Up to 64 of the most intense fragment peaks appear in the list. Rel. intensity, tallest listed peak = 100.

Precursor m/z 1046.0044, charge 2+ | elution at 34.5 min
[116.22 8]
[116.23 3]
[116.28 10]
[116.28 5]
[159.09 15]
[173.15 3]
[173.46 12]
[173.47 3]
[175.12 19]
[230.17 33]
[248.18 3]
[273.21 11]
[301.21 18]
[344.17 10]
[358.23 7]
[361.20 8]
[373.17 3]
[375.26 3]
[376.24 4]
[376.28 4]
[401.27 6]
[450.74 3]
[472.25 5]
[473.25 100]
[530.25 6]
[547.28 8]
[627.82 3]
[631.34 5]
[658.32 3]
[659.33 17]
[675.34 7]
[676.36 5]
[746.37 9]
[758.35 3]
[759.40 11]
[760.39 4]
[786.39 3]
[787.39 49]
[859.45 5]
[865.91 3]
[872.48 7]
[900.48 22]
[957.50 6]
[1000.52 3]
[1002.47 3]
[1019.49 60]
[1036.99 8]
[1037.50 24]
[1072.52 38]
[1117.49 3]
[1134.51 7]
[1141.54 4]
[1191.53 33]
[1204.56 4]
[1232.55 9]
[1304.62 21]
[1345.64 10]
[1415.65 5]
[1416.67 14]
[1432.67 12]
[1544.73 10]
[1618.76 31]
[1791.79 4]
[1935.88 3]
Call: [TMT6plex]-AGDWQIGDC[Carbamidomethyl]LAQWWR (99%)
PTMs: a TMT 6/10/11-plex tag on the N-terminus and carbamidomethylation on C9; Calculated monoisotopic mass: 2089.9995 Da; Precursor error: -2.5 ppm; Protein match: Cleavage and polyadenylation specificity factor subunit 5 (CTHT_0025930, G0S693); Order not fixed by the main ion series: none
Fragment assignments:
mz,ion
159.09,immonium W
175.12,y1
230.17,cleaved tag
273.21,a1
301.21,b1
344.17,y2-NH3
358.23,b2
361.20,y2
373.17,int. WW
473.25,b3
530.25,y3-NH3
547.28,y3
631.34,a4
659.33,b4
675.34,y4
746.37,y5
759.40,a5
787.39,b5
859.45,y6
872.48,a6
900.48,b6
957.50,b7
1002.47,y7-NH3
1019.49,y7
1036.99,precursor-H2O(2+)
1037.50,precursor-NH3(2+)
1072.52,b8
1117.49,y8-NH3
1134.51,y8
1191.53,y9
1204.56,a9
1232.55,b9
1304.62,y10
1345.64,b10
1415.65,y11-NH3
1416.67,b11
1432.67,y11
1544.73,b12
1618.76,y12

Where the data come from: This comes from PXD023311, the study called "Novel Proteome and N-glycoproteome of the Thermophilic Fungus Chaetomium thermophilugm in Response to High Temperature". Organism of origin: Thermochaetoides thermophila. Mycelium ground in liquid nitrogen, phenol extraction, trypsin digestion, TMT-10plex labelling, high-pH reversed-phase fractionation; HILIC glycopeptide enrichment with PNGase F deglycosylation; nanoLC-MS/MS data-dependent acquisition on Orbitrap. Sample details: strain: CGMCC 3.17990; material: mycelium; medium: CCM medium; time: 3 days growth; temperature: 30, 50 and 55 °C mixed in one TMT set; fraction: 16. The digesting enzyme was trypsin. Measured on Q Exactive Plus (HCD).